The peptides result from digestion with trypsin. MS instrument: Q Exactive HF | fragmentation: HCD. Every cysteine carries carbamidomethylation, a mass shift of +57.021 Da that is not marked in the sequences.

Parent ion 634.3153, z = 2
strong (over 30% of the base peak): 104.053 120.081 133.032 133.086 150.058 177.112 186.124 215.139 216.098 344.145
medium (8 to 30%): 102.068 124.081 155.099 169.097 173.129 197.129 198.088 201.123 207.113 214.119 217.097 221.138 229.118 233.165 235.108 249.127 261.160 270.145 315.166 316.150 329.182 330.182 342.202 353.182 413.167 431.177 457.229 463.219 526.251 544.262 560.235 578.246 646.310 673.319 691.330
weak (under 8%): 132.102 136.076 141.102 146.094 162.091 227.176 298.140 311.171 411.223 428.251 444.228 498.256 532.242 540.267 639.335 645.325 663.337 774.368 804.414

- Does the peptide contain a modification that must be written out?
  None.

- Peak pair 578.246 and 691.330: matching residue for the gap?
  Here the gap is 113.084, a match for leucine or isoleucine (L/I) with its residue mass of 113.084.

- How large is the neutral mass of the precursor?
  Computed: 1266.616 Da. Method: (m/z − 1.00728) × 2.

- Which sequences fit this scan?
  1) FSLDDLLTNVM (99%)

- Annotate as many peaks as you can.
  m/z 150.06: y1+
m/z 120.08: imm F
m/z 344.15: internal-LDD
m/z 104.05: imm M
m/z 207.11: a2+
m/z 249.13: y2+
m/z 235.11: b2+
m/z 691.33: b6+
m/z 431.18: internal-SLDD
m/z 578.25: b5+
m/z 315.17: internal-TNV
m/z 673.32: b6-H2O+
m/z 463.22: b4+
m/z 560.24: b5-H2O+
m/z 457.23: internal-LDDL
m/z 217.10: b2-H2O+
m/z 330.18: b3-H2O+
m/z 316.15: internal-SLD
m/z 329.18: internal-LTN
m/z 342.20: internal-DLL
m/z 663.34: a6+
m/z 311.17: internal-LTN-H2O
m/z 298.14: internal-SLD-H2O
m/z 804.41: b7+
m/z 428.25: internal-LTNV

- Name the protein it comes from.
  Epoxide hydrolase 1 (EPHX1, P07099), residues 349 to 359.

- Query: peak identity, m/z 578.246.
  m/z: 578.246 | Ion: b5+ | Description: the first 5 residues (FSLDD), charge 1+

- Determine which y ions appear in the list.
  y1 and y2.